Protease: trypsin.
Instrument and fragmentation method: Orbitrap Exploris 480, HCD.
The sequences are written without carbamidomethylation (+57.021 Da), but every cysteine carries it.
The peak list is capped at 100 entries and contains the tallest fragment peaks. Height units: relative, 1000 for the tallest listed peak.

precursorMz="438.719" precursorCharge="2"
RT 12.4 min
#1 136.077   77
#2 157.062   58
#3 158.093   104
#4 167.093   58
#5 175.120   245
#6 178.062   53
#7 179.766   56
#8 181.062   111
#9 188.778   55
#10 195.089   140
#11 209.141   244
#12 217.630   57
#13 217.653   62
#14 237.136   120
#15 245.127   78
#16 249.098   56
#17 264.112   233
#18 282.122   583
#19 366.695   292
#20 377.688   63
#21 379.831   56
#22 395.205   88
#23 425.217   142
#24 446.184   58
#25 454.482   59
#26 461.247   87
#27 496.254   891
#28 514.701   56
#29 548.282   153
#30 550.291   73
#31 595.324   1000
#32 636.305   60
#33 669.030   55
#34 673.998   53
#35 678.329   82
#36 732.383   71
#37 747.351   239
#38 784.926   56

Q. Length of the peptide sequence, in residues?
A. A total of 8 residues.

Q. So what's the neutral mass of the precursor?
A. 875.423 Da, obtained as 2 × (m/z − 1.00728).

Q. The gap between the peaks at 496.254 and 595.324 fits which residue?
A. The separation is 99.070, consistent with valine (V) at residue mass 99.068.

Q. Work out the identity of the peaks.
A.
- immonium Y, 136.077
- y1-NH3+, 158.093
- internal GH-CO, 167.093
- y1+, 175.120
- internal GH, 195.089
- internal HV-CO, 209.141
- internal HV, 237.136
- y2-NH3+, 245.127
- b3-H2O+, 264.112
- b3+, 282.122
- y6++, 366.695
- y7++, 395.205
- y3+, 425.217
- y4+, 496.254
- y5+, 595.324
- y6+, 732.383

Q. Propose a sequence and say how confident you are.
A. SGHVAYSR
Est. probability: 0.99

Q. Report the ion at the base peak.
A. That's y5+ at m/z 595.324, in other words the last 5 residues (VAYSR), charge 1+.

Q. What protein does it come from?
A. Glycerol-3-phosphate dehydrogenase (LOC113493170, A0A7E5VEY1), residues 702 to 709.

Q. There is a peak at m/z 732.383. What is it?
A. m/z 732.383, ion y6+, the last 6 residues (HVAYSR), charge 1+.

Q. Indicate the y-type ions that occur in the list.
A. y1, y3, y4, y5, y6 and y7.